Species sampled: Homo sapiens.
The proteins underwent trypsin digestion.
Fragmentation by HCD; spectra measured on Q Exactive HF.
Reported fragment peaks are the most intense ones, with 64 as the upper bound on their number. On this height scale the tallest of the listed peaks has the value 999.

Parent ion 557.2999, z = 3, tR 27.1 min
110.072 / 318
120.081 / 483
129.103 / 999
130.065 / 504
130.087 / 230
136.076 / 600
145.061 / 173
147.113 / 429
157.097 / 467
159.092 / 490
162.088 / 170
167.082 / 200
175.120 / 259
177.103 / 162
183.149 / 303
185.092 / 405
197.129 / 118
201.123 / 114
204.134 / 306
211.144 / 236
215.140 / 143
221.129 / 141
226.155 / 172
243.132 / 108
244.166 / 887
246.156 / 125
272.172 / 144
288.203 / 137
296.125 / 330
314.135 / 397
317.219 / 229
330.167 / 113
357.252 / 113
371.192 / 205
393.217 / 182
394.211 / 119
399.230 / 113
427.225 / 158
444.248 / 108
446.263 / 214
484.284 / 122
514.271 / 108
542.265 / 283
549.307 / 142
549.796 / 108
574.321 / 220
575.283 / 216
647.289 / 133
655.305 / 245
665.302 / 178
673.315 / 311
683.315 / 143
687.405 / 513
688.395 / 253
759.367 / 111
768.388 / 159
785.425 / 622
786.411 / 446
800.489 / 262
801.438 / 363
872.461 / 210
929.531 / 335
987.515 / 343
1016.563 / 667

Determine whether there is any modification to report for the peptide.
No, none to report.

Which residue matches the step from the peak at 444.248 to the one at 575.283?
Here the gap is 131.035, a match for methionine (M) with its residue mass of 131.040.

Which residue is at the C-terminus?
The residue is lysine (K).

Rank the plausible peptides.
NKAEETIVPLMAEPK, probability 99%

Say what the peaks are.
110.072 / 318 none
120.081 / 483 none
129.103 / 999 y1-H2O
130.065 / 504 none
130.087 / 230 y1-NH3
136.076 / 600 none
145.061 / 173 none
147.113 / 429 y1
157.097 / 467 none
159.092 / 490 none
162.088 / 170 none
167.082 / 200 none
175.120 / 259 none
177.103 / 162 none
183.149 / 303 none
185.092 / 405 none
197.129 / 118 none
201.123 / 114 none
204.134 / 306 none
211.144 / 236 none
215.140 / 143 none
221.129 / 141 none
226.155 / 172 y2-H2O
243.132 / 108 none
244.166 / 887 y2
246.156 / 125 none
272.172 / 144 none
288.203 / 137 none
296.125 / 330 none
314.135 / 397 none
317.219 / 229 none
330.167 / 113 none
357.252 / 113 none
371.192 / 205 none
393.217 / 182 y7++
394.211 / 119 none
399.230 / 113 none
427.225 / 158 y4-NH3
444.248 / 108 y4
446.263 / 214 none
484.284 / 122 none
514.271 / 108 none
542.265 / 283 int(PLMAE)
549.307 / 142 none
549.796 / 108 none
574.321 / 220 none
575.283 / 216 y5
647.289 / 133 none
655.305 / 245 b6-H2O
665.302 / 178 none
673.315 / 311 b6
683.315 / 143 none
687.405 / 513 none
688.395 / 253 none
759.367 / 111 none
768.388 / 159 b7-H2O
785.425 / 622 y7
786.411 / 446 b7
800.489 / 262 none
801.438 / 363 none
872.461 / 210 none
929.531 / 335 none
987.515 / 343 none
1016.563 / 667 none

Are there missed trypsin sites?
Total missed: 1 (after K2).

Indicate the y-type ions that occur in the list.
y1, y2, y4, y5 and y7.